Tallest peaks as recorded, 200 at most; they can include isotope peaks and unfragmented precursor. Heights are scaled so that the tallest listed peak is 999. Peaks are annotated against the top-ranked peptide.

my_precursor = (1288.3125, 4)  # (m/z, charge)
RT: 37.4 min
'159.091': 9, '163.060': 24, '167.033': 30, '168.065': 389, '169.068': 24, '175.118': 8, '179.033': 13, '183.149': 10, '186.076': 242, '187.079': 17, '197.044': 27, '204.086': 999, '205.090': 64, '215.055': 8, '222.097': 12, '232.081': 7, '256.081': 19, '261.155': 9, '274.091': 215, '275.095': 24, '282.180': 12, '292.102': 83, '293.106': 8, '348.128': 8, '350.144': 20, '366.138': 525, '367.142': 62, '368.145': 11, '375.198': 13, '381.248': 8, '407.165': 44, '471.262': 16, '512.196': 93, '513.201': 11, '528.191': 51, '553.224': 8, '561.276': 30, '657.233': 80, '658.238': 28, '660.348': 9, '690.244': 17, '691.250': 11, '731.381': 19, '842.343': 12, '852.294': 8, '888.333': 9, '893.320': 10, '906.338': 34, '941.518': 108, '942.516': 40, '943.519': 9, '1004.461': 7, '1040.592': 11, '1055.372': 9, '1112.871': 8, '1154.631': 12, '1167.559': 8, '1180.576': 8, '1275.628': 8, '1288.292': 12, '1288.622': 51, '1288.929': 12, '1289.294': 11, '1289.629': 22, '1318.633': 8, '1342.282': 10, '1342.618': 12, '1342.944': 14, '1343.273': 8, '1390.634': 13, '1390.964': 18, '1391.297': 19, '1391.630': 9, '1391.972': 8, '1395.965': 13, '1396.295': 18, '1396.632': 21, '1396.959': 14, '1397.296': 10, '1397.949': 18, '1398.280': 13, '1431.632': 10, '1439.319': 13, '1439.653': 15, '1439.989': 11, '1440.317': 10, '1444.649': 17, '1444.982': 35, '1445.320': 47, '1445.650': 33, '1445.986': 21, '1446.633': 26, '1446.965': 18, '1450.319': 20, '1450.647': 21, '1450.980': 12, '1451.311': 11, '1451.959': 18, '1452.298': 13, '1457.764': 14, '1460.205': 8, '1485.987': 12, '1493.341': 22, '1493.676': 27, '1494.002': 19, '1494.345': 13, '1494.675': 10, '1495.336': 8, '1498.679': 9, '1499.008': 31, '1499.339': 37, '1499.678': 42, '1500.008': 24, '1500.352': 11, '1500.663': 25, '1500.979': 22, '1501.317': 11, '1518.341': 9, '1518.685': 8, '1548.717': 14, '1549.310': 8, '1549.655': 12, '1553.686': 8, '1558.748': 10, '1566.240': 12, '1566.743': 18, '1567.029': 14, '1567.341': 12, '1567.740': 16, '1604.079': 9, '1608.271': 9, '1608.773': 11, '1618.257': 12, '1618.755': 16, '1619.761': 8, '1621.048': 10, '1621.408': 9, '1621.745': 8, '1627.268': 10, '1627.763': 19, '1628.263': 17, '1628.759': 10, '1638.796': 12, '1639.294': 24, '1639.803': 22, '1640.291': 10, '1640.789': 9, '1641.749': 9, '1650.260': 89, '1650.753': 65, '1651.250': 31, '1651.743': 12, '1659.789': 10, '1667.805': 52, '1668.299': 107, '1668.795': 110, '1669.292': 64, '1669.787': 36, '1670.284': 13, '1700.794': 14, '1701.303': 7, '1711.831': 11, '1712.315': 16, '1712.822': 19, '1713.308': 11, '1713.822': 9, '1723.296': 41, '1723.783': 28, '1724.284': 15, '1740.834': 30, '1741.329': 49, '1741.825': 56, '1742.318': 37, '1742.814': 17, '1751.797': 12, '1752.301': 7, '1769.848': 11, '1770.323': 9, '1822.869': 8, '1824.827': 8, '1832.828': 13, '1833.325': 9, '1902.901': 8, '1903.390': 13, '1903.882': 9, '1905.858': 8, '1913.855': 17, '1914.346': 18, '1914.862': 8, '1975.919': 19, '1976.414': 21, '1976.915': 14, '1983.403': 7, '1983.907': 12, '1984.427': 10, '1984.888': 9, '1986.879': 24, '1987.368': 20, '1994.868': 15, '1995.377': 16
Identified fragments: 168.065 -> ox HexNAc-2H2O; 169.068 -> ox HexNAc-2H2O M+1; 186.076 -> ox HexNAc-H2O; 187.079 -> ox HexNAc-H2O M+1; 204.086 -> ox HexNAc; 205.090 -> ox HexNAc M+1; 282.180 -> internal PIA; 366.138 -> ox HexHexNAc; 367.142 -> ox HexHexNAc M+1; 368.145 -> ox HexHexNAc M+2; 375.198 -> y4; 381.248 -> internal VPIA; 471.262 -> y9(2+); 512.196 -> ox HexHexNAcFuc; 513.201 -> ox HexHexNAcFuc M+1; 528.191 -> ox Hex2HexNAc; 561.276 -> y5; 731.381 -> y7; 842.343 -> b7-CH4SO; 906.338 -> b7; 941.518 -> y9; 942.516 -> y9 M+1; 943.519 -> y9 M+2; 1040.592 -> y10; 1154.631 -> y11; 1457.764 -> y14; 1548.717 -> Y0(2+); 1650.260 -> Y1(2+); 1650.753 -> Y1(2+) M+1; 1651.250 -> Y1(2+) M+2; 1651.743 -> Y1(2+) M+3; 1723.296 -> Y1+Fuc(2+); 1723.783 -> Y1+Fuc(2+) M+1; 1724.284 -> Y1+Fuc(2+) M+2; 1751.797 -> Y2(2+); 1752.301 -> Y2(2+) M+1; 1832.828 -> Y3(2+); 1833.325 -> Y3(2+) M+1; 1913.855 -> Y4(2+); 1914.346 -> Y4(2+) M+1; 1914.862 -> Y4(2+) M+2; 1994.868 -> Y5(2+); 1995.377 -> Y5(2+) M+1
Candidate: M[Oxidation]HYDQSQPPYYNVTAMNVPIAVWNGGK plus an N-glycan near 2054 Da; its composition is open (strong)
Precursor neutral mass: 5149.221 Da

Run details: The sample was digested using trypsin. Note that fragmentation was by HCD.